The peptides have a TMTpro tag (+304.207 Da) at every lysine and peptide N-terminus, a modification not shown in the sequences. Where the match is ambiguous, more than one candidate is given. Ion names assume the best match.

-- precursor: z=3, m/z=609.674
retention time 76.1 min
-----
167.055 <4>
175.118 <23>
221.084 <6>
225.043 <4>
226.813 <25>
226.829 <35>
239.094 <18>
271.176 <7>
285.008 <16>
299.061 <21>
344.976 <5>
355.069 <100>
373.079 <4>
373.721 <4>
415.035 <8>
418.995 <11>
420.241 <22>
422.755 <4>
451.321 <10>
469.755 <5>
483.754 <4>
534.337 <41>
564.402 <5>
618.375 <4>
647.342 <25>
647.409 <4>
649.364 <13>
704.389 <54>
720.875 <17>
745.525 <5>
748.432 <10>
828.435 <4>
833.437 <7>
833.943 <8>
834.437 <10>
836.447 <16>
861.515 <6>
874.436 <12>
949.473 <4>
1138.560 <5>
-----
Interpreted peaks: 175.118: y1; 534.337: y4; 649.364: y5; 748.432: y6; 861.515: y7; 704.389: y11(2+); 420.241: b1; 483.754: b5(2+); 647.342: b8(2+); 720.875: b9(2+); 271.176: y2-NH3; 949.473: b5-NH3
Putative IDs:
* DFRNEIVN[Deamidated]FVLR 99%
Chemical formula: C77[13C]7H132N20[15N]2O23 | Calculated monoisotopic mass: 1826.0011 Da | Bond coverage: 7 of 11 | Observed mass: 1826.000 Da | Stretches of unproven order: F2-E5, V10-L11

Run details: enzyme=trypsin. The measurements were made on Orbitrap Fusion Lumos.